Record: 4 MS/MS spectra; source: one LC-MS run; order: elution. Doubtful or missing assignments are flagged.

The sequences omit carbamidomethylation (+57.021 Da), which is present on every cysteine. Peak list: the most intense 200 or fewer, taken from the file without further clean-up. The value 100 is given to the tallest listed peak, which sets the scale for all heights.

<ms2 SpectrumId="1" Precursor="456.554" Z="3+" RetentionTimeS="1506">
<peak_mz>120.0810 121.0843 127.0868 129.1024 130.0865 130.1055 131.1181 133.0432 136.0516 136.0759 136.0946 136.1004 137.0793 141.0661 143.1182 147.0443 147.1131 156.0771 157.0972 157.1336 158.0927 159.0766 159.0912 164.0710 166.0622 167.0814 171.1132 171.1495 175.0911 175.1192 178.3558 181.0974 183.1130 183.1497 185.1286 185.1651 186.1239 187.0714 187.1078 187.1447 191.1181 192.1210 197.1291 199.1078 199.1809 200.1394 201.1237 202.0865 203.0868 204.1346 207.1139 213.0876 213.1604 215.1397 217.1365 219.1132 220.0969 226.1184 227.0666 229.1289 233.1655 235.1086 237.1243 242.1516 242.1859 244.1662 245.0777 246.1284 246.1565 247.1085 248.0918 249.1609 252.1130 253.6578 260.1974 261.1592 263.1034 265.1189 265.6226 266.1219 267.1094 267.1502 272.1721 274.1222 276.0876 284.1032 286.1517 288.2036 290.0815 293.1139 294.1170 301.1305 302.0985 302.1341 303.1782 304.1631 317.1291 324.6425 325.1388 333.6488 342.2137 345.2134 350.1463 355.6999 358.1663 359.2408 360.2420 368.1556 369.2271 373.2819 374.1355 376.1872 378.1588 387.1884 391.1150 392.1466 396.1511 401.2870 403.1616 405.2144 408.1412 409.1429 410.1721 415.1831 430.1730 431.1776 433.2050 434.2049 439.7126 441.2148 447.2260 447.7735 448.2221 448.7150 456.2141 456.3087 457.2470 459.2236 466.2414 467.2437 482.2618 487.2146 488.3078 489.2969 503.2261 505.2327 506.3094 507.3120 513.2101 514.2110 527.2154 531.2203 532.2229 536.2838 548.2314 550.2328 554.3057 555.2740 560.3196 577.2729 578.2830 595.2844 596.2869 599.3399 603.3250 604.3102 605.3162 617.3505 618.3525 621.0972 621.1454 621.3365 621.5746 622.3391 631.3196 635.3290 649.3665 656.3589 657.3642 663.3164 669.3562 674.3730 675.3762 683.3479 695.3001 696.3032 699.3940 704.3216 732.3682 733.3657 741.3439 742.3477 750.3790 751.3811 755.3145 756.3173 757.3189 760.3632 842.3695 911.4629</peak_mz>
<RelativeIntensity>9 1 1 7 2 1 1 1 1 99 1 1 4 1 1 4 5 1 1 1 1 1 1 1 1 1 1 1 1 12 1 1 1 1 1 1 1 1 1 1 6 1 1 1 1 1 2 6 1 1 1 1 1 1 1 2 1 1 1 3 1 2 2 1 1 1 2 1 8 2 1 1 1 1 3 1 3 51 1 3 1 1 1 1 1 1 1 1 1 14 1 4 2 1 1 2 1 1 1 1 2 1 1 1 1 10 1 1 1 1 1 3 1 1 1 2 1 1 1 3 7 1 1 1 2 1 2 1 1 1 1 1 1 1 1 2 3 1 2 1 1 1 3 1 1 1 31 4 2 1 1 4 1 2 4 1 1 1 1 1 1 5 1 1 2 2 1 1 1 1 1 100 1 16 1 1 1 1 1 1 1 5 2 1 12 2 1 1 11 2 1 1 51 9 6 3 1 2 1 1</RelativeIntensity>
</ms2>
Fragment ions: y1 (147.1131); y2 (260.1974); y3 (373.2819); y3^2+ (187.1447); y4 (488.3078); y5 (617.3505); y6 (674.3730); b2 (301.1305); b3 (430.1730); b4 (531.2203); y1-H2O (129.1024); y1-NH3 (130.0865); y2-H2O (242.1859); y5-H2O (599.3399); y6-H2O (656.3589); b4-H2O (513.2101); a4 (503.2261); internal GED (302.0985); internal HET-H2O (350.1463); internal HET (368.1556); internal GEDL (415.1831); imm. Y (136.0759); y1-H2O 13C (130.1055); imm. Y 13C (137.0793); b2 13C (302.1341); b3 13C (431.1776); b4-H2O 13C (514.2110); b4 13C (532.2229); y5 13C (618.3525); y6-H2O 13C (657.3642); y6 13C (675.3762)
Assignment: YHETYGEDLLK - near certain, 98%
Theoretical neutral mass: 1366.6405 Da
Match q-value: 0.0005
Protein match: Annexin D1 (ANN1, Q9SYT0)
Observed mass: 1366.640 Da

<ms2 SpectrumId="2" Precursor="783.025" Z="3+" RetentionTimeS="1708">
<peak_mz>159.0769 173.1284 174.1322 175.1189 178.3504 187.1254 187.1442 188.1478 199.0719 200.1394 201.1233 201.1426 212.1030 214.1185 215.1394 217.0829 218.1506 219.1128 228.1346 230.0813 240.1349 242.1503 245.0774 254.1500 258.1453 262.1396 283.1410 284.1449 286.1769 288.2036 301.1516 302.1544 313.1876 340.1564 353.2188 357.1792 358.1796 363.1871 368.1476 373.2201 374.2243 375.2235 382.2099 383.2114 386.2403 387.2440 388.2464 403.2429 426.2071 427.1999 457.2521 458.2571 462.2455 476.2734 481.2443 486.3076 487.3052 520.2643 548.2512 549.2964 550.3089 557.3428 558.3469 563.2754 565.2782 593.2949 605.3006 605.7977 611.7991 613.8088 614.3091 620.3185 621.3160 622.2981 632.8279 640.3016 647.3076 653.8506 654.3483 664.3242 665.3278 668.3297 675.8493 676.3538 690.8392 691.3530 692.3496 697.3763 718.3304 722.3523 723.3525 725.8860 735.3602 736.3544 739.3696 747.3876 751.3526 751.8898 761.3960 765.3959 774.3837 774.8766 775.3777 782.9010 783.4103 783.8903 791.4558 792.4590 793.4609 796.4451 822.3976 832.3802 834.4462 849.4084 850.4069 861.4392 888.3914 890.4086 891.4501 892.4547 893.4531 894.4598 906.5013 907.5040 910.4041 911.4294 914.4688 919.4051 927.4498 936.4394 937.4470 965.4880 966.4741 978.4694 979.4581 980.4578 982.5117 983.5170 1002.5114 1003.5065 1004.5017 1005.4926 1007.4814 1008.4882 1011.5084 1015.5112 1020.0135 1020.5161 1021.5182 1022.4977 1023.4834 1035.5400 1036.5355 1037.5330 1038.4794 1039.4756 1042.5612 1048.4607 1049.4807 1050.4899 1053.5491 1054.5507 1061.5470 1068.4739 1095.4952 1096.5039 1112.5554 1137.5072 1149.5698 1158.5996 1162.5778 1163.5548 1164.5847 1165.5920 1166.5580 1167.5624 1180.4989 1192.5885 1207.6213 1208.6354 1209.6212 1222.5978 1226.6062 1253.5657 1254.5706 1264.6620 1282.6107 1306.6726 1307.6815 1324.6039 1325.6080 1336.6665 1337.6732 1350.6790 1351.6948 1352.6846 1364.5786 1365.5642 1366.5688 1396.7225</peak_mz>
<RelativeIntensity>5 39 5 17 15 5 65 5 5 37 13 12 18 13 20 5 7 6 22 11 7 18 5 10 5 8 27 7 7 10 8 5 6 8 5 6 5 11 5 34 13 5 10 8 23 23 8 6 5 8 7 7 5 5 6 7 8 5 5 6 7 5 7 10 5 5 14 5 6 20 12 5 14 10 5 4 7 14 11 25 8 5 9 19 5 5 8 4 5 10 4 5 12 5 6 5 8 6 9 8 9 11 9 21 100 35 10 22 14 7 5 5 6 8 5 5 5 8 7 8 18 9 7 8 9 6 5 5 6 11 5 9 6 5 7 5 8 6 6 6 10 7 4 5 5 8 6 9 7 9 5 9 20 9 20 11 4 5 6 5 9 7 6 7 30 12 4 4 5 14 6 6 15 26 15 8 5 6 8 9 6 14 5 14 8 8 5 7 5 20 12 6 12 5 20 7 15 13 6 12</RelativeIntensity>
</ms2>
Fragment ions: y1 (175.1189); y3 (403.2429); y4 (563.2754); y5 (664.3242); y6 (735.3602); y7 (849.4084); y8 (936.4394); y10 (1180.4989); b2 (215.1394); b3 (286.1769); b9 (834.4462); b10 (965.4880); b11 (1036.5355); b13 (1282.6107); y5-NH3 (647.3076); y6-NH3 (718.3304); y7-NH3 (832.3802); y8-NH3 (919.4051); y9-NH3 (1048.4607); y12-H2O (1364.5786); y12-NH3 (1365.5642); b12-H2O (1149.5698); a2 (187.1442); a2 13C (188.1478); y5 13C (665.3278); y7 13C (850.4069); y8 13C (937.4470); b11 13C (1037.5330); y12-NH3 13C (1366.5688)
Assignment: TIASPGHGIMAMDESNATCGK[Carbamyl]R - very likely, 90%
Theoretical neutral mass: 2346.0515 Da
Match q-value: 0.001
Observed mass: 2346.053 Da

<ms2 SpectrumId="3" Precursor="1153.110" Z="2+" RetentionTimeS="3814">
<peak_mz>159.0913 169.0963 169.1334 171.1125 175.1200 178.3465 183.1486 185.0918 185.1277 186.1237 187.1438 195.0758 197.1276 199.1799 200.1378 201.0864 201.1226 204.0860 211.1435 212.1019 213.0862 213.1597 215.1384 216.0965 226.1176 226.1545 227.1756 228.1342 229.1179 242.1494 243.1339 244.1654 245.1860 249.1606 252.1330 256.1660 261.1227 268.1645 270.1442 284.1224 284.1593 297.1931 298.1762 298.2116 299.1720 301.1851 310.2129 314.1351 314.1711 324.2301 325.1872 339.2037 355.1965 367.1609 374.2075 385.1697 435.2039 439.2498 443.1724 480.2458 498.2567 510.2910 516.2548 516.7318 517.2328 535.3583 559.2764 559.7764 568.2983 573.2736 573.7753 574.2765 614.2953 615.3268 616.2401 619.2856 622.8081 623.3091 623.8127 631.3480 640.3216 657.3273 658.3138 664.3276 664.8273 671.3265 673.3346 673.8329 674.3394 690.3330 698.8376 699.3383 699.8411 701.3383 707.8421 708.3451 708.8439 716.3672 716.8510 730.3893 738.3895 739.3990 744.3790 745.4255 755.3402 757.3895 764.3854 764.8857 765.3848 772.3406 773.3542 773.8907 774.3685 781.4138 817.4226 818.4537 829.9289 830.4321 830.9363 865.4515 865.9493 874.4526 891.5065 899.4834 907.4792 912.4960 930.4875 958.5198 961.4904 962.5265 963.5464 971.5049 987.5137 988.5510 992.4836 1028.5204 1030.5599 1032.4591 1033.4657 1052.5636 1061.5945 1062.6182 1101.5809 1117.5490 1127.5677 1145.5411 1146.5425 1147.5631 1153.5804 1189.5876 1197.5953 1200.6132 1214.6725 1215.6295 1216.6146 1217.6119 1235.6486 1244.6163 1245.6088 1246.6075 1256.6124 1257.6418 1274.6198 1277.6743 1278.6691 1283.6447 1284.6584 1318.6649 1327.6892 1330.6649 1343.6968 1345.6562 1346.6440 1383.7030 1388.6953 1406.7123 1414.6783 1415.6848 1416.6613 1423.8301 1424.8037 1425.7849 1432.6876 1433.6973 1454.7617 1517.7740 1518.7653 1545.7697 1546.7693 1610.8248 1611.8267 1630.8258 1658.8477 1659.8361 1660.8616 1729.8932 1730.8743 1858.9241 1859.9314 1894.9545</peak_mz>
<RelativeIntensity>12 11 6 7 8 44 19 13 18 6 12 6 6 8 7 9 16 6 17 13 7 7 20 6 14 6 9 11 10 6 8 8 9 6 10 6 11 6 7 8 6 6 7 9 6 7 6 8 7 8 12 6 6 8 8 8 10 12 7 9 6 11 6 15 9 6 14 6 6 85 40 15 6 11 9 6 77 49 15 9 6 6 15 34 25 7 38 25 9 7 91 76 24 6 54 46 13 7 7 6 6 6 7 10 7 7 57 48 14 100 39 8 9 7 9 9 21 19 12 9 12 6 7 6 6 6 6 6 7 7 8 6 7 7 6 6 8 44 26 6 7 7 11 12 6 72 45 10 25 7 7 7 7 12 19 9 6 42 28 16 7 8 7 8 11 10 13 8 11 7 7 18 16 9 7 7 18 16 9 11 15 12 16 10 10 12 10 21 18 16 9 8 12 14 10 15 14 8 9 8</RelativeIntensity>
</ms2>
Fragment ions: y2 (245.1860); b7 (772.3406); b9 (1032.4591); b10 (1145.5411); b10^2+ (573.2736); b11 (1244.6163); b11^2+ (622.8081); b12 (1345.6562); b12^2+ (673.3346); b13 (1432.6876); b13^2+ (716.8510); b14 (1545.7697); b15 (1658.8477); b15^2+ (829.9289); b16 (1729.8932); b16^2+ (865.4515); b17 (1858.9241); y2-H2O (227.1756); b11-NH3^2+ (614.2953); b12-H2O^2+ (664.3276); b13-H2O (1414.6783); b13-H2O^2+ (707.8421); b14-H2O^2+ (764.3854); a10 (1117.5490); a11 (1216.6146); a14 (1517.7740); internal PA (169.0963); internal DP-CO (185.0918); internal LA (185.1277); internal TL-CO (187.1438); internal TL-H2O (197.1276); internal AE (201.0864); internal VT (201.1226); internal DP (213.0862); internal IV (213.1597); internal TL (215.1384); internal PY (261.1227); internal LLA (298.2116); internal LAE (314.1711); internal PYI (374.2075); internal PASNMD (616.2401); b10^2+ 13C (573.7753); b10^2+ 13C2 (574.2765); b11^2+ 13C (623.3091); b11^2+ 13C2 (623.8127); b12-H2O^2+ 13C (664.8273); b12^2+ 13C (673.8329); b12^2+ 13C2 (674.3394); b13-H2O^2+ 13C (708.3451); b13-H2O^2+ 13C2 (708.8439); b14-H2O^2+ 13C (764.8857); b14-H2O^2+ 13C2 (765.3848); b15^2+ 13C (830.4321); b15^2+ 13C2 (830.9363); b16^2+ 13C (865.9493); b9 13C (1033.4657); b10 13C (1146.5425); a11 13C (1217.6119); b11 13C (1245.6088); b11 13C2 (1246.6075); b13-H2O 13C (1415.6848); b13 13C (1433.6973); a14 13C (1518.7653); b14 13C (1546.7693); b17 13C (1859.9314)
Assignment: RPASNMDPYIVTSLLAETTLL - near certain, 99%
Theoretical neutral mass: 2304.2035 Da
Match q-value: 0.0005
Observed mass: 2304.205 Da

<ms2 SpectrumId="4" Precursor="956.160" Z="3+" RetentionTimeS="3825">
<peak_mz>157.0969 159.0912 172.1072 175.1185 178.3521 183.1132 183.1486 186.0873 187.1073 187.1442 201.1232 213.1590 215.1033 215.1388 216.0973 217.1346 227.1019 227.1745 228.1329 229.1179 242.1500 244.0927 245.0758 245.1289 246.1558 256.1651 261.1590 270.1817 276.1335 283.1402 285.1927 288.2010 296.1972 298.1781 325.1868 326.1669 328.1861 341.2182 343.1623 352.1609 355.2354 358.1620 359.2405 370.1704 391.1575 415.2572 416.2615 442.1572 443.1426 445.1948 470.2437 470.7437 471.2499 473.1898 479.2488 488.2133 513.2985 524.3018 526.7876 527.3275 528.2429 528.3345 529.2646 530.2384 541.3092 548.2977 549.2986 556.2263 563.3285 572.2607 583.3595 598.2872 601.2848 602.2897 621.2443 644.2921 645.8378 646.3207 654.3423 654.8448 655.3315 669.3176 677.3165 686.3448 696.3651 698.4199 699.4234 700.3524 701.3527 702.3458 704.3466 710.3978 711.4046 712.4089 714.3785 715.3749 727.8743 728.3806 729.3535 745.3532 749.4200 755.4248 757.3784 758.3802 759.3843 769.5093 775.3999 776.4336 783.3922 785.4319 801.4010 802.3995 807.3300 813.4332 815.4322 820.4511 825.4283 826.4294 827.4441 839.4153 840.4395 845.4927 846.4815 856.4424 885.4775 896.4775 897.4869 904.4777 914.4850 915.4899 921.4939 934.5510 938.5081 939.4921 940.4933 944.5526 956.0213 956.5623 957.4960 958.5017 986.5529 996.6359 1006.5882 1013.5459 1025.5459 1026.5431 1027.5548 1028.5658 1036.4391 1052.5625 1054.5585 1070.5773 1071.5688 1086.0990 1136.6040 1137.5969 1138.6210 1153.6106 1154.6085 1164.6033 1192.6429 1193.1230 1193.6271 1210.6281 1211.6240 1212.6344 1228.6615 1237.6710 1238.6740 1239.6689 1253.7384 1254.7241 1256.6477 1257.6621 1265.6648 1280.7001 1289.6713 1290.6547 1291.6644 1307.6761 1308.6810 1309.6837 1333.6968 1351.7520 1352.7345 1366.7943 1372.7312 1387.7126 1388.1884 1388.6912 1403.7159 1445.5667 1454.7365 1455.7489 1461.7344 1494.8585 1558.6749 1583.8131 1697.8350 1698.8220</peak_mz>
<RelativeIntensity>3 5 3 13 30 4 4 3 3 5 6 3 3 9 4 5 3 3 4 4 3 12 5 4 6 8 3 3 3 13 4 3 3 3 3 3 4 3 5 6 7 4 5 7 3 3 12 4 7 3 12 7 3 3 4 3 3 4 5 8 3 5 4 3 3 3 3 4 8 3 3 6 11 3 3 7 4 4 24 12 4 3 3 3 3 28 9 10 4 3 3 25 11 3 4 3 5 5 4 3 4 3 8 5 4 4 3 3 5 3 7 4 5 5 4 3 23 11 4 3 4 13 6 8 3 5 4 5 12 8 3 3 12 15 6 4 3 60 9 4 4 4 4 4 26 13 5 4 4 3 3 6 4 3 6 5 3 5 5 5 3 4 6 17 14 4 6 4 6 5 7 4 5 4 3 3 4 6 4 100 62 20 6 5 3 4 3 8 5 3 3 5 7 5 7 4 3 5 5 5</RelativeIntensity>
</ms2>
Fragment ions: y1 (175.1185); y2 (288.2010); y3 (359.2405); y4 (416.2615); y5 (563.3285); y6 (710.3978); y7 (825.4283); y8 (938.5081); y9 (1025.5459); y10 (1153.6106); y11 (1210.6281); y12 (1307.6761); y12^2+ (654.3423); y13 (1454.7365); y13^2+ (727.8743); y15 (1697.8350); b1 (157.0969); b2 (285.1927); b4 (529.2646); b5 (644.2921); b6 (757.3784); b7 (856.4424); b8^2+ (479.2488); b9 (1070.5773); y8-NH3 (921.4939); y12-H2O (1289.6713); y12-NH3 (1290.6547); y12-NH3^2+ (645.8378); y14-NH3^2+ (783.3922); b7-NH3 (839.4153); b8-H2O (939.4921); b8-H2O^2+ (470.2437); b9-H2O (1052.5625); b9-H2O^2+ (526.7876); internal VT-H2O (183.1132); internal GQ (186.0873); internal VD-CO (187.1073); internal TL-CO (187.1442); internal VT (201.1232); internal IV (213.1590); internal VD (215.1033); internal TL (215.1388); internal QS (216.0973); internal FP-CO (217.1346); internal DI (229.1179); internal GAL (242.1500); internal DQ (244.0927); internal DE (245.0758); internal FP (245.1289); internal QF (276.1335); internal PGQ (283.1402); internal DIV (328.1861); internal VDQ (343.1623); internal EDI (358.1620); internal PGQS (370.1704); internal DEDI (473.1898); internal DQFP (488.2133); internal PGQSID (598.2872); b8-H2O^2+ 13C (470.7437); b8-H2O^2+ 13C2 (471.2499); y12^2+ 13C (654.8448); y6 13C (711.4046); y6 13C2 (712.4089); y13^2+ 13C (728.3806); b6 13C (758.3802); b6 13C2 (759.3843); y7 13C (826.4294); b8-H2O 13C (940.4933); y9 13C (1026.5431); y9 13C2 (1027.5548); y9 13C3 (1028.5658); y10 13C (1154.6085); y11 13C (1211.6240); y11 13C2 (1212.6344); y12-NH3 13C (1291.6644); y12 13C (1308.6810); y12 13C2 (1309.6837); y13 13C (1455.7489)
Assignment: [Carbamyl]-IKDEDIVTLVDQFPGQSIDFFGALR - toss-up, 55%; else IK[Carbamyl]DEDIVTLVDQFPGQSIDFFGALR - long shot, 30%
These differ only in where the modification sits.
Observed mass: 2865.458 Da

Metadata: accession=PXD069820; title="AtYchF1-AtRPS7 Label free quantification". The sample was prepared from Arabidopsis thaliana. Sample conditions: material: whole seedlings; time: 11 days old. The sample was digested using trypsin. Fragmentation by HCD; spectra measured on Orbitrap Fusion Lumos.